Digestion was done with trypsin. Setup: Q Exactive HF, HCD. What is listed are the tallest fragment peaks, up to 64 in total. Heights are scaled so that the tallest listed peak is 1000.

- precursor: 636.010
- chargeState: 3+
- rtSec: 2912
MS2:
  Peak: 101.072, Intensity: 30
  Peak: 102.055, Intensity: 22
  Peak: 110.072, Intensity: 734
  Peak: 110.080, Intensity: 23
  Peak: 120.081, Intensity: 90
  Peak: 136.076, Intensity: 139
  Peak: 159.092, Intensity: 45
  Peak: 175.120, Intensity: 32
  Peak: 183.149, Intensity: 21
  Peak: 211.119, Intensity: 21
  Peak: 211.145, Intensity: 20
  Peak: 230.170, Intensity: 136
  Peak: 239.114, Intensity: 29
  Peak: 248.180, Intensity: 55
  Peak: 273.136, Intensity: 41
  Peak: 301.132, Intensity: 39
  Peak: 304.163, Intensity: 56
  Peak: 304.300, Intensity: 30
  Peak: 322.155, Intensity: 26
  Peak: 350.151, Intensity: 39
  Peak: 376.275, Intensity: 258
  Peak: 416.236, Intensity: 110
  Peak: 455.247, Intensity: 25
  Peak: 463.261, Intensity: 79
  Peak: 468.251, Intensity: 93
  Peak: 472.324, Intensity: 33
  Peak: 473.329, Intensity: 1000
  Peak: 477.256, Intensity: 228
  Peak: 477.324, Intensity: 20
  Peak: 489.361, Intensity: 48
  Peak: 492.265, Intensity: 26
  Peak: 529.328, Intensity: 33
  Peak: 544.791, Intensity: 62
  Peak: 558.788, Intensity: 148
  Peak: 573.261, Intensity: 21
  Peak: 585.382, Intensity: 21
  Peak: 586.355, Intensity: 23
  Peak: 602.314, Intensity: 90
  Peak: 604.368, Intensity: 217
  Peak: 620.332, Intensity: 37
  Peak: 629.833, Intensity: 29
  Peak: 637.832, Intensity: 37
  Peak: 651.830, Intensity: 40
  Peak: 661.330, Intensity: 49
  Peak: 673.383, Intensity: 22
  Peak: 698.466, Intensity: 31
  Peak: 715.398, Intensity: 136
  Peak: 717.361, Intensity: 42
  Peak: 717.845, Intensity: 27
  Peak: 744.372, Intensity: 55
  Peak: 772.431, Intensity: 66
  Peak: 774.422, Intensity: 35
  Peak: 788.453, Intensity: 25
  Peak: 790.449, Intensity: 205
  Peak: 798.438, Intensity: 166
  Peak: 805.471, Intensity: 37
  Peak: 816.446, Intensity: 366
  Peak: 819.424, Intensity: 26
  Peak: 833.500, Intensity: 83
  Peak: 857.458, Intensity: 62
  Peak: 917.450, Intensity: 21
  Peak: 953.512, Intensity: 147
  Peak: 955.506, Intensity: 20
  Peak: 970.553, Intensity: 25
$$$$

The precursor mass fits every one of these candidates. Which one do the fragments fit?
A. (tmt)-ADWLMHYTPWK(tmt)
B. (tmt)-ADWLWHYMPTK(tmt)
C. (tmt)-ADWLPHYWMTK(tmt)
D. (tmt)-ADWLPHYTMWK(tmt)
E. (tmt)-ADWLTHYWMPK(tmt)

(tmt)-ADWLTHYWMPK(tmt) (E). The b and y ion matches total 4 for A, 5 for B, 5 for C, 4 for D and 12 for E.

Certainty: very strong
Annotation: imm. H 110.072, imm. Y 136.076, imm. W 159.092, internal-TH-28 211.119, intact tag 230.170, internal-TH 239.114, internal-HY-28 273.136, internal-HY 301.132, internal-YW-28 322.155, internal-YW 350.151, y1 376.275, b2 416.236, b6-18(2+) 468.251, y2 473.329, b6(2+) 477.256, b7(2+) 558.788, y3-18 586.355, b3 602.314, y3 604.368, b8(2+) 651.830, b4 715.398, a5 788.453, y4 790.449, b5-18 798.438, b5 816.446, b6 953.512